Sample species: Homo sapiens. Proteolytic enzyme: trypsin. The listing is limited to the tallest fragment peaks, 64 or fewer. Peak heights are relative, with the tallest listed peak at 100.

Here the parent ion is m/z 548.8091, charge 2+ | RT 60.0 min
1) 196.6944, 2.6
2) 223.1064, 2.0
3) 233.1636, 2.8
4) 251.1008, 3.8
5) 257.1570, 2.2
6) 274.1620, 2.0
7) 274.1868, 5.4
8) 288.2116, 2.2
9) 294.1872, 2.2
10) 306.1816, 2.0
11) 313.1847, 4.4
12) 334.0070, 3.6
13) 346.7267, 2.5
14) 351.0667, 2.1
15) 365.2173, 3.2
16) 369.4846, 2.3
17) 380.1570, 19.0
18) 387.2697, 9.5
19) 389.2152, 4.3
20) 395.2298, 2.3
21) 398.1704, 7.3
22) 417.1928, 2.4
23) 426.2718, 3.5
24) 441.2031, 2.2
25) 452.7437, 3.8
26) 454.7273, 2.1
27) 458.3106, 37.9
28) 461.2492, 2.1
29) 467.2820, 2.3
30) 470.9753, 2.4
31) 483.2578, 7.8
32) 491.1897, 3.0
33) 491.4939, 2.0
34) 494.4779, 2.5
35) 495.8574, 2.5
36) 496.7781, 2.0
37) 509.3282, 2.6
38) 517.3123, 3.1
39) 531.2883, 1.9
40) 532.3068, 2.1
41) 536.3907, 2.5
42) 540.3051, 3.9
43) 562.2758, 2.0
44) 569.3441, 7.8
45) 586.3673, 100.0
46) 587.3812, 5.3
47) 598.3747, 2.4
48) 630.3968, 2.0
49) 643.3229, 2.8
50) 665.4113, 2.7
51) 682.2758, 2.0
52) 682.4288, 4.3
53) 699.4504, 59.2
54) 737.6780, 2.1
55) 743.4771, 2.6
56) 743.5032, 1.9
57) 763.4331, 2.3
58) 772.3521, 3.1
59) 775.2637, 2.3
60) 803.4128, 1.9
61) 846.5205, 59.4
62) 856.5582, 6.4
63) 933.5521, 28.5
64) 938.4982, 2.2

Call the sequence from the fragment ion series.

Neutral precursor mass: 1095.604 Da, from m/z 548.8091 at charge 2+.

Beginning at water plus a proton (19.018), read the y ions from the C-terminus:
y2 274.1868: +255.1690 = possibly R + V
y3 387.2697: +113.0829 = L/I
y4 458.3106: +71.0409 = A
y5 586.3673: +128.0567 = Q
y6 699.4504: +113.0831 = L/I
y7 846.5205: +147.0701 = F
y8 933.5521: +87.0316 = S
Between the last y ion and the whole peptide (MH+): 163.06 = Y

b series, N-terminal end first, starting from the mass of a proton (1.007):
b2 251.1008: +250.0935 = possibly S + Y
b3 398.1704: +147.0696 = F

Putting the steps together: YSFLQAL<255.1690>. This is not a full sequence. Leu and Ile weigh the same, so both are written L.

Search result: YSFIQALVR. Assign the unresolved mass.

255.1690 Da is VR, whose residues add up to 255.170.
Total: 1095.608 Da calculated, 1095.604 Da from the precursor.

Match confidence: 99%
What each peak is: 586.3673 y5, 846.5205 y7, 699.4504 y6, 458.3106 y4, 933.5521 y8, 380.1570 b3-H2O, 387.2697 y3, 569.3441 y5-NH3, 398.1704 b3, 274.1868 y2, 313.1847 IQA internal, 682.4288 y6-NH3, 389.2152 FIQ internal, 251.1008 b2, 426.2718 IQAL internal, 467.2820 y8 2+, 257.1570 y2-NH3, 223.1064 a2